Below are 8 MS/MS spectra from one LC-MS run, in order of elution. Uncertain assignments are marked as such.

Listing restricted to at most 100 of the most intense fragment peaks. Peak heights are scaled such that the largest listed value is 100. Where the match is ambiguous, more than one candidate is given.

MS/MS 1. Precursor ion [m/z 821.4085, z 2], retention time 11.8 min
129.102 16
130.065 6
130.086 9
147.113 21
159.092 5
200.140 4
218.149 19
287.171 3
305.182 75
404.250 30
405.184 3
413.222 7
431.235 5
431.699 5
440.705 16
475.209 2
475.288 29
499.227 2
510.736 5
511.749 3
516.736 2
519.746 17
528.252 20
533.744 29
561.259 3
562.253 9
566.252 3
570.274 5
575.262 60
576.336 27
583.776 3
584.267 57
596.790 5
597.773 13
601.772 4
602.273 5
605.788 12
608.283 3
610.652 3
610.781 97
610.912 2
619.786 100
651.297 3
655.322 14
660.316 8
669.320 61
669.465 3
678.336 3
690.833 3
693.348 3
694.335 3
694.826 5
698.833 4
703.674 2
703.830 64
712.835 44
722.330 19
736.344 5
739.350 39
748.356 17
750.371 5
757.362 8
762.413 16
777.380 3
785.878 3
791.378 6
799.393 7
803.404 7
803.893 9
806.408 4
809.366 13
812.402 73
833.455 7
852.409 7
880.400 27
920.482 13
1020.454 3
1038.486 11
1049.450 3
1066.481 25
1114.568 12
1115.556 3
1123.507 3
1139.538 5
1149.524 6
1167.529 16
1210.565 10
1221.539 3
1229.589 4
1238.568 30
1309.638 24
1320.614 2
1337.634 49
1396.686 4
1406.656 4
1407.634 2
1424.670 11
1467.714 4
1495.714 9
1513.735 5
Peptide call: AANRDGHSAWTAVSAK (99%)
Monoisotopic mass: 1640.8019 Da | Bonds covered: 13 of 15 | Order taken from the database: G6-H7
Peak annotations:
m/z 129.102: y1-18
m/z 130.086: y1-17
m/z 147.113: y1
m/z 159.092: Imm-W
m/z 200.140: y2-18
m/z 218.149: y2
m/z 287.171: y3-18
m/z 305.182: y3
m/z 404.250: y4
m/z 405.184: b8(2+)
m/z 413.222: b4
m/z 431.699: b9-18(2+)
m/z 440.705: b9(2+)
m/z 475.288: y5
m/z 528.252: b5
m/z 533.744: b10(2+)
m/z 575.262: b11-18(2+)
m/z 576.336: y6
m/z 584.267: b11(2+)
m/z 610.781: b12-18(2+)
m/z 619.786: b12(2+)
m/z 660.316: b13-18(2+)
m/z 669.320: b13(2+)
m/z 693.348: y13(2+)
m/z 694.335: a7
m/z 703.830: b14-18(2+)
m/z 712.835: b14(2+)
m/z 722.330: b7
m/z 739.350: b15-18(2+)
m/z 748.356: b15(2+)
m/z 750.371: y14(2+)
m/z 762.413: y7
m/z 777.380: y15-17(2+)
m/z 809.366: b8
m/z 812.402: p-18(2+)
m/z 833.455: y8
m/z 852.409: a9
m/z 880.400: b9
m/z 920.482: y9
m/z 1038.486: a10
m/z 1049.450: b10-17
m/z 1066.481: b10
m/z 1114.568: y11
m/z 1139.538: a11
m/z 1149.524: b11-18
m/z 1167.529: b11
m/z 1210.565: a12
m/z 1221.539: b12-17
m/z 1229.589: y12
m/z 1238.568: b12
m/z 1309.638: a13
m/z 1320.614: b13-17
m/z 1337.634: b13
m/z 1406.656: b14-18
m/z 1407.634: b14-17
m/z 1424.670: b14
m/z 1467.714: a15
m/z 1495.714: b15

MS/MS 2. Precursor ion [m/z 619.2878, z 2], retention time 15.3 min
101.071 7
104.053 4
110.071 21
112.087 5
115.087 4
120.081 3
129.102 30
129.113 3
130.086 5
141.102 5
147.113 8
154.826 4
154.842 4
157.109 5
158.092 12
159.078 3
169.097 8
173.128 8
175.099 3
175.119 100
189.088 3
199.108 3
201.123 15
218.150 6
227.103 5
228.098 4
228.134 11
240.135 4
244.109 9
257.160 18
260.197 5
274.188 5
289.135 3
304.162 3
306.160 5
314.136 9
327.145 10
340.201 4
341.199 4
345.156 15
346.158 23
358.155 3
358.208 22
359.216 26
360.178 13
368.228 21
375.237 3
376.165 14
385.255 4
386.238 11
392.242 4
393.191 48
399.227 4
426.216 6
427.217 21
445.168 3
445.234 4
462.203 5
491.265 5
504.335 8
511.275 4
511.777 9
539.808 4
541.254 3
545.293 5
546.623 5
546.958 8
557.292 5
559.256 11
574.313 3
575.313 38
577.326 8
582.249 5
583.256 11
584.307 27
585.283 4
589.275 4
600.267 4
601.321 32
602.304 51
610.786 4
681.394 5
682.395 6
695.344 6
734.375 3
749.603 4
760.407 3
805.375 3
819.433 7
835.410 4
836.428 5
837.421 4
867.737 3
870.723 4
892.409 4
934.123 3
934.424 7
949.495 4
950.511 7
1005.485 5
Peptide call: MTLTQEETER (80%)
Peak annotations:
m/z 101.071: Imm-Q
m/z 104.053: Imm-M
m/z 112.087: Imm-R-17
m/z 129.113: Imm-R
m/z 157.109: y1-18
m/z 158.092: y1-17
m/z 175.119: y1
m/z 304.162: y2
m/z 610.786: p-17(2+)
m/z 892.409: y7
m/z 934.424: b8
m/z 1005.485: y8

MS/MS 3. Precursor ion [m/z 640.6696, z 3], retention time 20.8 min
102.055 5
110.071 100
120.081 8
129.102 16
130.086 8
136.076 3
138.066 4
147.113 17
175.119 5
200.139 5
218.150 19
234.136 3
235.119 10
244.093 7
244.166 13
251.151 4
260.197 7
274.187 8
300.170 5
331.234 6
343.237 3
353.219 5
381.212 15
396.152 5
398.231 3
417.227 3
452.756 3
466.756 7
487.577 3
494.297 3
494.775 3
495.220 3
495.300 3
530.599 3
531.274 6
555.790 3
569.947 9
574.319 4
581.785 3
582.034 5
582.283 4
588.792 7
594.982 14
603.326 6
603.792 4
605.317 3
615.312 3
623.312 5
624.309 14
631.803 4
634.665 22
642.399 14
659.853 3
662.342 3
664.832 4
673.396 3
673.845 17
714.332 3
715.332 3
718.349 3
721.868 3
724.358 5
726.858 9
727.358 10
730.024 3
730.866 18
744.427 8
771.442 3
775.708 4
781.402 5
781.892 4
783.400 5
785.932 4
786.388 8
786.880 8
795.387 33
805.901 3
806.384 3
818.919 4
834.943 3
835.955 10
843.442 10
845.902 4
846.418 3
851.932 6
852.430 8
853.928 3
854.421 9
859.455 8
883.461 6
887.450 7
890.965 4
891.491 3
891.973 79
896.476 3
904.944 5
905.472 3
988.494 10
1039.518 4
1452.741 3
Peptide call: HPDRKQAVEDAVNEIAK (99%)
Monoisotopic mass: 1918.9861 Da | Bonds covered: 13 of 16 | Order taken from the database: R4-A7
Peak annotations:
m/z 102.055: Imm-E
m/z 110.071: Imm-H
m/z 129.102: y1-18
m/z 130.086: y1-17
m/z 147.113: y1
m/z 200.139: y2-18
m/z 218.150: y2
m/z 235.119: b2
m/z 244.093: int. NE
m/z 331.234: y3
m/z 417.227: b7(2+)
m/z 466.756: b8(2+)
m/z 531.274: b9(2+)
m/z 574.319: y5
m/z 588.792: b10(2+)
m/z 594.982: y16(3+)
m/z 615.312: b11-18(2+)
m/z 624.309: b11(2+)
m/z 634.665: p-18(3+)
m/z 664.832: b12-18(2+)
m/z 673.396: y6
m/z 673.845: b12(2+)
m/z 721.868: b13-18(2+)
m/z 730.866: b13(2+)
m/z 744.427: y7
m/z 785.932: y14(2+)
m/z 786.388: b14-18(2+)
m/z 786.880: b14-17(2+)
m/z 795.387: b14(2+)
m/z 843.442: y15(2+)
m/z 851.932: b15(2+)
m/z 852.430: b15(2+) isotope
m/z 859.455: y8
m/z 883.461: y16-17(2+)
m/z 887.450: b16(2+)
m/z 891.973: y16(2+)
m/z 988.494: y9

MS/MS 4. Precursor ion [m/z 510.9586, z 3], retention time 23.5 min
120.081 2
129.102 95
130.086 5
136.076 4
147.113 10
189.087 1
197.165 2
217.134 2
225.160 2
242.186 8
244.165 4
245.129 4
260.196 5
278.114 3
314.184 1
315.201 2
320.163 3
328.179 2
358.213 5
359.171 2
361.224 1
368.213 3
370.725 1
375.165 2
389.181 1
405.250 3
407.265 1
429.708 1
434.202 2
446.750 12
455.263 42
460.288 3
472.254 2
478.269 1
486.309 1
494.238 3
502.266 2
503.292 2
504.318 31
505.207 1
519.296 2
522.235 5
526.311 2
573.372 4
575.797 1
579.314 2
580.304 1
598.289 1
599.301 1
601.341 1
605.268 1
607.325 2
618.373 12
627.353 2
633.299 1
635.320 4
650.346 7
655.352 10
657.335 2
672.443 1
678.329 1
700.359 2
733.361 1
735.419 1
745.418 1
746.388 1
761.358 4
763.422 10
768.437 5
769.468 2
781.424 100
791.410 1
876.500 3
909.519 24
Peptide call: IRQQEILATYAPK (90%)
Monoisotopic mass: 1529.8566 Da | Bonds covered: 9 of 12 | Order taken from the database: I1-Q4
Peak annotations:
m/z 129.102: y1-18
m/z 130.086: y1-17
m/z 136.076: Imm-Y
m/z 147.113: y1
m/z 244.165: y2
m/z 315.201: y3
m/z 328.179: b5(2+)
m/z 478.269: y4
m/z 503.292: y9(2+)
m/z 526.311: b4
m/z 579.314: y5
m/z 627.353: a5
m/z 650.346: y6
m/z 655.352: b5
m/z 745.418: y7-18
m/z 763.422: y7
m/z 768.437: b6
Likely co-fragmented peptide: IKYNPFLK (2+, m/z 511.81): b2 242.186, y2 260.196, b3 405.250, y3 407.265, y4 504.318, y6 781.424, b7 876.500, y7 909.519

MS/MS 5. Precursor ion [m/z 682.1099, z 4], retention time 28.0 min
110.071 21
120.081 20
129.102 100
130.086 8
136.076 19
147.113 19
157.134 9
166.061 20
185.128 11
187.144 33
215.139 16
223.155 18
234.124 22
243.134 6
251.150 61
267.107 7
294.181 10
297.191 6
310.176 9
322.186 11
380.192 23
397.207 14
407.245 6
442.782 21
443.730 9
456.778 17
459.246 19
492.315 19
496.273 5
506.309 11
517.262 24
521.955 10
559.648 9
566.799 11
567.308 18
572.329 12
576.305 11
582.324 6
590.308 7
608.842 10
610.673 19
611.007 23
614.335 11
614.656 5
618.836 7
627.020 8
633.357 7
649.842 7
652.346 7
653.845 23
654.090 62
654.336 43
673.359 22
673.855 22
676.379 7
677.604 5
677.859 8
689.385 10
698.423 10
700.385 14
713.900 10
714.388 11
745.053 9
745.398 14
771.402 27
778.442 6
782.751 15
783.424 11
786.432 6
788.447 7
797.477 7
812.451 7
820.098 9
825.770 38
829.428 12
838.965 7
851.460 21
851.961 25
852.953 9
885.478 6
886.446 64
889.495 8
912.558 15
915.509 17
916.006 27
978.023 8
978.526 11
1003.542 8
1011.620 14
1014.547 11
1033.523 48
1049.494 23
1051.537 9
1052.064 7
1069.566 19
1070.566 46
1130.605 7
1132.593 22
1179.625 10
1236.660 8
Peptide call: LHELMFPDRKLPAKYDGFAVSYK (99%)
Monoisotopic mass: 2724.4098 Da | Bonds covered: 11 of 22 | Order taken from the database: L1-H2, M5-K14, Y15-D16
Peak annotations:
m/z 110.071: Imm-H
m/z 120.081: Imm-F
m/z 129.102: y1-18
m/z 130.086: y1-17
m/z 136.076: Imm-Y
m/z 147.113: y1
m/z 223.155: a2
m/z 251.150: b2
m/z 297.191: int. PAK
m/z 310.176: y2
m/z 380.192: b3
m/z 397.207: y3
m/z 496.273: y4
m/z 559.648: b14(3+)
m/z 567.308: y5
m/z 652.346: b16(3+)
m/z 677.604: p-18(4+)
m/z 677.859: p-17(4+)
m/z 714.388: y6
m/z 745.053: y19(3+)
m/z 771.402: y7
m/z 782.751: y20(3+)
m/z 825.770: y21(3+)
m/z 838.965: b14(2+)
m/z 978.023: b16(2+)
m/z 978.526: b16(2+) isotope
m/z 1049.494: y9
Likely co-fragmented peptide: TLKGKVDAVVFGEQLHRF (3+, m/z 682.05): b2 215.139, y2 322.186, y3 459.246, y4 572.329, y5 700.385, y6 829.428, b10 1011.620, y8 1033.523, y9 1132.593

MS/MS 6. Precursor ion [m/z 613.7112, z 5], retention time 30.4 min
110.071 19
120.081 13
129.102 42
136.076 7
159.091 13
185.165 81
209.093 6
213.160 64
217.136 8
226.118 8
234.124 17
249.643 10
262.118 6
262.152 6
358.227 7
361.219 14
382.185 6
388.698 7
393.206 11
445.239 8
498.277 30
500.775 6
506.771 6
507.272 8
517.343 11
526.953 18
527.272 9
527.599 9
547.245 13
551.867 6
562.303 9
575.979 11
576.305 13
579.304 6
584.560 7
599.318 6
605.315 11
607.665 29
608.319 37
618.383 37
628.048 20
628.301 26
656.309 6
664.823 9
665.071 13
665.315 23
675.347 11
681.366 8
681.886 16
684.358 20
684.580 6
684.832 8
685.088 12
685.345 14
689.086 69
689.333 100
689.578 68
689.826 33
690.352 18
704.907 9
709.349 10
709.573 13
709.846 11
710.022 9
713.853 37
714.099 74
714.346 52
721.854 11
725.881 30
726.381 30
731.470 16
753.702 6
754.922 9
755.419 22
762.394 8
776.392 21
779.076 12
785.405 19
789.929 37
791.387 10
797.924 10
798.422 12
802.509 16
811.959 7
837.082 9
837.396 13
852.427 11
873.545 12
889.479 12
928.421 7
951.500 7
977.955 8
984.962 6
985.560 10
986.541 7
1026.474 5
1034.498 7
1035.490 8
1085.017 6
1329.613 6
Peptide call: VIVPFHNMGGGTKFHISDDGGLTWHVSR (90%)
Monoisotopic mass: 3063.5137 Da | Bonds covered: 10 of 27 | Order taken from the database: V1-I2, V3-H15, G20-L22, S27-R28
Peak annotations:
m/z 110.071: Imm-H
m/z 120.081: Imm-F
m/z 159.091: Imm-W
m/z 185.165: a2
m/z 213.160: b2
m/z 249.643: y4(2+)
m/z 262.152: y2
m/z 361.219: y3
m/z 382.185: int. PFH
m/z 393.206: y6(2+)
m/z 498.277: y4
m/z 506.771: y9(2+)
m/z 579.304: b16(3+)
m/z 608.319: b17(3+)
m/z 656.309: y12-18(2+)
m/z 665.315: y12(2+)
m/z 684.358: y5
m/z 721.854: y13(2+)
m/z 785.405: y6
m/z 1329.613: y12
Likely co-fragmented peptide: NFKAEVYVLTKEEGGR (3+, m/z 613.99): b2 262.118, y5 547.245, y7 776.392, b7 852.427, y8 889.479, b8 951.500

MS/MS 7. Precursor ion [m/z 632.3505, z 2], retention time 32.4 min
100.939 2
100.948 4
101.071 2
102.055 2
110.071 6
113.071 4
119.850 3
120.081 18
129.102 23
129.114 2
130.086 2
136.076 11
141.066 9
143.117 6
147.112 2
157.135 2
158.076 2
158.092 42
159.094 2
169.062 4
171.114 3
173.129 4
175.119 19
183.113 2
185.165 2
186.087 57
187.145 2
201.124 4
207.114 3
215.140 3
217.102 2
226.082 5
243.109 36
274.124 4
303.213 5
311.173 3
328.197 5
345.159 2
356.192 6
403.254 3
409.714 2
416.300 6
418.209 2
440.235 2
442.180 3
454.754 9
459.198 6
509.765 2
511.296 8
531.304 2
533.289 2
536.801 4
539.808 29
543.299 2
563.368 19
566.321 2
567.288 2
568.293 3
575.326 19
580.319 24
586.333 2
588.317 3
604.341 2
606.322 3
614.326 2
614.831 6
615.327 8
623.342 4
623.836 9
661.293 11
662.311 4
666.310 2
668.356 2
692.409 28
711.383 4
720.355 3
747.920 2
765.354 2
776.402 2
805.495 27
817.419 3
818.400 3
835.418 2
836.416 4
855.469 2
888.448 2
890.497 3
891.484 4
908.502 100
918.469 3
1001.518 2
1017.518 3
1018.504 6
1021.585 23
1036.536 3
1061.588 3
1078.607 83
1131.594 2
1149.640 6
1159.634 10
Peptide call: NAGLCLEFLKR (99%)
Monoisotopic mass: 1262.6805 Da | Bonds covered: 10 of 10 | Order taken from the database: none
Peak annotations:
m/z 102.055: Imm-E
m/z 120.081: Imm-F
m/z 129.114: Imm-R
m/z 143.117: int. GL-28
m/z 158.092: a2
m/z 159.094: a2 isotope
m/z 169.062: b2-17
m/z 171.114: int. GL
m/z 175.119: y1
m/z 186.087: b2
m/z 217.102: int. LC
m/z 226.082: b3-17
m/z 243.109: b3
m/z 274.124: int. GLC
m/z 303.213: y2
m/z 328.197: a4
m/z 345.159: int. AGLC
m/z 356.192: b4
m/z 403.254: y6(2+)
m/z 416.300: y3
m/z 442.180: b5-17
m/z 454.754: y7(2+)
m/z 459.198: b5
m/z 511.296: y8(2+)
m/z 539.808: y9(2+)
m/z 563.368: y4
m/z 566.321: y10-18(2+)
m/z 575.326: y10(2+)
m/z 623.342: p-18(2+)
m/z 623.836: p-17(2+)
m/z 692.409: y5
m/z 805.495: y6
m/z 890.497: y7-18
m/z 891.484: y7-17
m/z 908.502: y7
m/z 1021.585: y8
m/z 1061.588: y9-17
m/z 1078.607: y9
m/z 1149.640: y10

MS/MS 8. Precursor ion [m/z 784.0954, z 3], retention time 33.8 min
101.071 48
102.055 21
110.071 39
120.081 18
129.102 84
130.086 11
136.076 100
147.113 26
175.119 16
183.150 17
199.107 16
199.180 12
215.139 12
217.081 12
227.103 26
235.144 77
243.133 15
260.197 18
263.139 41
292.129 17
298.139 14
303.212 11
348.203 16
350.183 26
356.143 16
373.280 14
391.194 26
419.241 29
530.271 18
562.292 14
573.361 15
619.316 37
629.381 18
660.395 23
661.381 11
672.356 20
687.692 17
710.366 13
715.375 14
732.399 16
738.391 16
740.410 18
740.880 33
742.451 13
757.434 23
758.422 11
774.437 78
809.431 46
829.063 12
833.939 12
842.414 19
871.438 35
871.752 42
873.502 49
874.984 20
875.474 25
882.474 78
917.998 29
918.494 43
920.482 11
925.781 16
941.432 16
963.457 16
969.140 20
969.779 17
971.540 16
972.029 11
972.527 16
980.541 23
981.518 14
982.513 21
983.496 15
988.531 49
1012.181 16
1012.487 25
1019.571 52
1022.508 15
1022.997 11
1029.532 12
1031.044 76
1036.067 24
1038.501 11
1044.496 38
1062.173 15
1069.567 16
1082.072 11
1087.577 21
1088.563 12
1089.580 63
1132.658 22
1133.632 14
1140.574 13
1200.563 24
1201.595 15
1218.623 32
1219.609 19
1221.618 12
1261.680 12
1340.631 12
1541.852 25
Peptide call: VYQPIHAPILETDVNSAELIK (99%)
Monoisotopic mass: 2349.2580 Da | Bonds covered: 16 of 20 | Order taken from the database: V1-Y2, P4-I5, P8-I9, A17-E18
Peak annotations:
m/z 101.071: Imm-Q
m/z 102.055: Imm-E
m/z 110.071: Imm-H
m/z 129.102: y1-18
m/z 130.086: y1-17
m/z 136.076: Imm-Y
m/z 147.113: y1
m/z 235.144: a2
m/z 260.197: y2
m/z 263.139: b2
m/z 348.203: int. PIH
m/z 373.280: y3
m/z 391.194: b3
m/z 419.241: int. PIHA
m/z 573.361: y5
m/z 629.381: int. PIHAPI
m/z 660.395: y6
m/z 738.391: b6
m/z 774.437: y7
m/z 809.431: b7
m/z 873.502: y8
m/z 875.474: y16(2+)
m/z 971.540: y18-18(2+)
m/z 972.029: y18-17(2+)
m/z 972.527: y18-17(2+) isotope
m/z 980.541: y18(2+)
m/z 988.531: y9
m/z 1019.571: b9
m/z 1036.067: y19-17(2+)
m/z 1089.580: y10
m/z 1132.658: b10
m/z 1201.595: y11-17
m/z 1218.623: y11
m/z 1261.680: b11
m/z 1541.852: y14

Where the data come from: Sample: Akkermansia muciniphila ATCC BAA-835. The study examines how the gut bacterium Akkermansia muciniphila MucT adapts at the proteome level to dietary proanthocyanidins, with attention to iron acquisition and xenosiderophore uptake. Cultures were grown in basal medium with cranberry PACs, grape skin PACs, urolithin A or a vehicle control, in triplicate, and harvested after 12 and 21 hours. The proteins had been digested by trypsin. Instrument = Orbitrap Exploris 480; fragmentation = HCD.